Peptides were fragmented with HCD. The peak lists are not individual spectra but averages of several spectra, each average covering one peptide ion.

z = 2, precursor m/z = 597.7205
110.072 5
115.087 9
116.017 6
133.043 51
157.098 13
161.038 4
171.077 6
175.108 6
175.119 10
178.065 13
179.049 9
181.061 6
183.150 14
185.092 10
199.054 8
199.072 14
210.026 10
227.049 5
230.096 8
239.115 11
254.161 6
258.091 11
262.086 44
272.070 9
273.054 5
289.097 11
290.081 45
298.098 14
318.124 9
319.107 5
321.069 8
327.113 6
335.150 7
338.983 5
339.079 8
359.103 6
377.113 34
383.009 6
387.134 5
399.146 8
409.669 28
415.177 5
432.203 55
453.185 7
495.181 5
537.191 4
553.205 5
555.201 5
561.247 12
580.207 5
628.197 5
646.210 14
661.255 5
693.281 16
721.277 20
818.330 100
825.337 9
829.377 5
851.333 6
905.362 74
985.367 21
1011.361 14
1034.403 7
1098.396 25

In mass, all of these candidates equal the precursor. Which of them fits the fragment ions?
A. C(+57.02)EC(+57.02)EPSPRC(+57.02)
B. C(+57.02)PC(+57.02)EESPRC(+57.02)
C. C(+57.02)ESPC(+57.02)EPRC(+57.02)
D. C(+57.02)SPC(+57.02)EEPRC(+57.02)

C, peptide C(+57.02)ESPC(+57.02)EPRC(+57.02).

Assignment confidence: confident, 99%
Assigned peaks: 133.043 = a1 | 157.098 = internal-SP-CO | 161.038 = y1-H2O | 179.049 = y1 | 185.092 = internal-SP | 230.096 = internal-PC(+57.02)-CO | 254.161 = internal-PR | 258.091 = internal-PC(+57.02) | 262.086 = a2 | 272.070 = b2-H2O | 290.081 = b2 | 318.124 = y2-NH3 | 335.150 = y2 | 359.103 = b3-H2O | 377.113 = b3 | 387.134 = internal-PC(+57.02)E | 409.669 = y6^2 | 415.177 = y3-NH3 | 432.203 = y3 | 453.185 = y7^2 | 561.247 = y4 | 721.277 = y5 | 818.330 = y6 | 905.362 = y7 | 1034.403 = y8